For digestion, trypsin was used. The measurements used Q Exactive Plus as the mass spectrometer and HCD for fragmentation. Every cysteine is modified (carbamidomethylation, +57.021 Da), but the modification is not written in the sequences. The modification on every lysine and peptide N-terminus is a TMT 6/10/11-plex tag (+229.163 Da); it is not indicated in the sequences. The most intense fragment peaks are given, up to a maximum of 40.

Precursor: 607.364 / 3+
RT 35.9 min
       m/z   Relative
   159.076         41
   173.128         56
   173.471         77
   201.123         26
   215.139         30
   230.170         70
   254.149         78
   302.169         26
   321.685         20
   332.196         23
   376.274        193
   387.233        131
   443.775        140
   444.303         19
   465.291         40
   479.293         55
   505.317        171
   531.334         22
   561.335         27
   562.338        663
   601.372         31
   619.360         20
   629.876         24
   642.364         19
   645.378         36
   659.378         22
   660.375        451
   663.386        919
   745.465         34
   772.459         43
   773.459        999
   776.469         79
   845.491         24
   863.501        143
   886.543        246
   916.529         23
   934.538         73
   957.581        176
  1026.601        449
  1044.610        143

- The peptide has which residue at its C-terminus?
  That is lysine (K).

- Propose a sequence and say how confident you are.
  TISELLASITGEK (very strong)

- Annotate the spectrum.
  159.076 (internal AS) | 173.128 (internal IS-CO) | 201.123 (internal IS) | 215.139 (internal IT) | 230.170 (whole tag) | 302.169 (internal SIT) | 332.196 (y4++) | 376.274 (y1) | 444.303 (b2) | 505.317 (y2) | 531.334 (b3) | 562.338 (y3) | 642.364 (b4-H2O) | 645.378 (y10++) | 660.375 (b4) | 663.386 (y4) | 745.465 (a5) | 773.459 (b5) | 776.469 (y5) | 845.491 (y6-H2O) | 863.501 (y6) | 886.543 (b6) | 916.529 (y7-H2O) | 934.538 (y7) | 957.581 (b7) | 1026.601 (b8-H2O) | 1044.610 (b8)

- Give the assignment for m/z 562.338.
  m/z 562.338 is y3: the last 3 residues (GEK), charge 1+.

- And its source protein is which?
  Putative SPT2 chromatin protein (CTHT_0009070, G0S080, Chaetomium thermophilum), residues 2 to 14.

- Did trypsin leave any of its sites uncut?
  Zero missed sites.